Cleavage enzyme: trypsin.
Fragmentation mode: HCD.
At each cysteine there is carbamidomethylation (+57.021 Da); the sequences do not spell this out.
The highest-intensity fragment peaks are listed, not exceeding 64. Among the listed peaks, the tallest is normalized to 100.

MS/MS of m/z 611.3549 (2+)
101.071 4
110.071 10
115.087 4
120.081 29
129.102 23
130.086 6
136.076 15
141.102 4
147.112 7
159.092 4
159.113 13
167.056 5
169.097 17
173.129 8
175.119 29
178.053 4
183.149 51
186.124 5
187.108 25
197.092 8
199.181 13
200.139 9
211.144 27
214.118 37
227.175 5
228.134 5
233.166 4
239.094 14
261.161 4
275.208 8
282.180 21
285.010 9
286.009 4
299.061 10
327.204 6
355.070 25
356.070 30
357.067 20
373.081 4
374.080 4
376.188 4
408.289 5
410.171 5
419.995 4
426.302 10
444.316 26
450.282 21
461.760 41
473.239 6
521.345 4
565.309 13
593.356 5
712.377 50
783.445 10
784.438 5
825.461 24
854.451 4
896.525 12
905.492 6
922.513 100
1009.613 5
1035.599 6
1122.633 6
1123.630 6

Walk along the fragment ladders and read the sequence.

With a charge of 2+, the precursor at m/z 611.3549 amounts to 1220.695 Da as a neutral molecule.

The y series is read from the C-terminus and starts from water plus a proton (19.018):
y1 175.119: +156.101 = R
y3 450.282: +275.163 = a gap that fits F + K (order open)
y4 565.309: +115.027 = D
y5 712.377: +147.068 = F
y6 825.461: +113.084 = L/I
y7 922.513: +97.052 = P
y8 1035.599: +113.086 = L/I
y9 1122.633: +87.034 = S
From the final y ion to the whole peptide (MH+): 99.07 = V

Together the steps give VSLPLFD[275.163 Da]R, with each open stretch written as its mass. Mass does not tell L from I, so L stands for either.

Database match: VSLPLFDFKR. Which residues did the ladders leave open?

The gap of 275.163 is FK, calculated 275.163.
The peptide's calculated mass is 1220.692 Da.

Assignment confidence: secure, 99%
Explained peaks: {"immonium F": 120.081, "a2": 159.113, "b2-18": 169.097, "y1": 175.119, "int(LP-28)": 183.149, "b2": 187.108, "int(LP)": 211.144, "int(LF-28)": 233.166, "int(LF)": 261.161, "b3-18": 282.180, "int(LFD)": 376.188, "int(FDF)": 410.171, "y3": 450.282, "y7^2": 461.760, "int(PLFD)": 473.239, "y4": 565.309, "y5": 712.377, "y6": 825.461, "y7-17": 905.492, "y7": 922.513, "y8": 1035.599, "y9": 1122.633, "y9 isotope": 1123.630}